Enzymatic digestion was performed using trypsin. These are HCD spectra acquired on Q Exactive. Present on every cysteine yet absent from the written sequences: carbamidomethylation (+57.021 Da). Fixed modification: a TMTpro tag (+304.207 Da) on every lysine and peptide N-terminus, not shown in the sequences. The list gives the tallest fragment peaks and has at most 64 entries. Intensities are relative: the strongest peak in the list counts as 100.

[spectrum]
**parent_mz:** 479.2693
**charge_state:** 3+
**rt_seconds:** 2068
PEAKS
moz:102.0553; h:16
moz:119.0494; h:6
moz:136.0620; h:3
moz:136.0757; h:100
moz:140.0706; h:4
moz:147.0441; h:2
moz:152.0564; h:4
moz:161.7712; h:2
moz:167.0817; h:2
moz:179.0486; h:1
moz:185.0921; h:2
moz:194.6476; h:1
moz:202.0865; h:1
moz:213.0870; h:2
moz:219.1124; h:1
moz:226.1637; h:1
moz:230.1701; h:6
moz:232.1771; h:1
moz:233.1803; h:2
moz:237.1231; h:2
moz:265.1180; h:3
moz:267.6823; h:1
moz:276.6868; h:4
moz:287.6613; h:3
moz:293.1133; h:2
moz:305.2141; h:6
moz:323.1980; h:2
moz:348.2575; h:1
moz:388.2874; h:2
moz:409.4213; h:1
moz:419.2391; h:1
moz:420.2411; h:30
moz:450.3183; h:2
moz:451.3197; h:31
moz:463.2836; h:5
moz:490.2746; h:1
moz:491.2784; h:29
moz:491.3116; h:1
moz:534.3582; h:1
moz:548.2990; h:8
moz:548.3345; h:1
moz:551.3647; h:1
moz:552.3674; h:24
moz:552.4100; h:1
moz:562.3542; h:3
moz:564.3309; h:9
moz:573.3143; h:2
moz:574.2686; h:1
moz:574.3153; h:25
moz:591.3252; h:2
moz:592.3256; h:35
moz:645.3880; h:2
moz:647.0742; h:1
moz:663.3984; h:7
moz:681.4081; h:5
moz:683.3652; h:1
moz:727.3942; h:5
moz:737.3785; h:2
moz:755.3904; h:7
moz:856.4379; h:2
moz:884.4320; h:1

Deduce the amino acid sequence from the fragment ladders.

Precursor at m/z 479.2693 and 3+, hence neutral mass 1434.786 Da.

y ladder as read from the C-terminus, with water plus a proton (19.018) as the base:
y1 451.3197: +432.3019 = K(+304.21)
y2 552.3674: +101.0477 = T
y3 681.4081: +129.0407 = E
Going from the last y ion to the whole peptide (MH+): 754.39 = a gap of unknown composition

b ladder, starting at 1.007 for a proton, read from the N-terminus:
b1 420.2411: +419.2338 = D with the terminal +304.21
b2 491.2784: +71.0373 = A
b3 592.3256: +101.0472 = T
b4 755.3904: +163.0648 = Y
b5 884.4320: +129.0416 = E
Subtracting water and the last b ion from MH+: 533.35 = a gap consistent with K(+304.21) + T

It matches DATYETK, which is 1434.785 Da by calculation.

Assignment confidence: near certain, 99%
Assignments: [(451.3197, "y1 +K"), (226.1637, "y1 2+"), (552.3674, "y2 +T"), (276.6868, "y2 2+"), (681.4081, "y3 +E"), (420.2411, "b1 +D"), (491.2784, "b2 +A"), (592.3256, "b3 +T"), (755.3904, "b4 +Y"), (884.4320, "b5 +E"), (534.3582, "y2-H2O"), (267.6823, "y2-H2O 2+"), (663.3984, "y3-H2O"), (574.3153, "b3-H2O"), (737.3785, "b4-H2O"), (463.2836, "a2"), (564.3309, "a3"), (727.3942, "a4"), (856.4379, "a5"), (237.1231, "TY-CO internal"), (265.1180, "TY internal"), (293.1133, "YE internal"), (102.0553, "E immonium"), (136.0757, "Y immonium"), (305.2141, "whole tag")]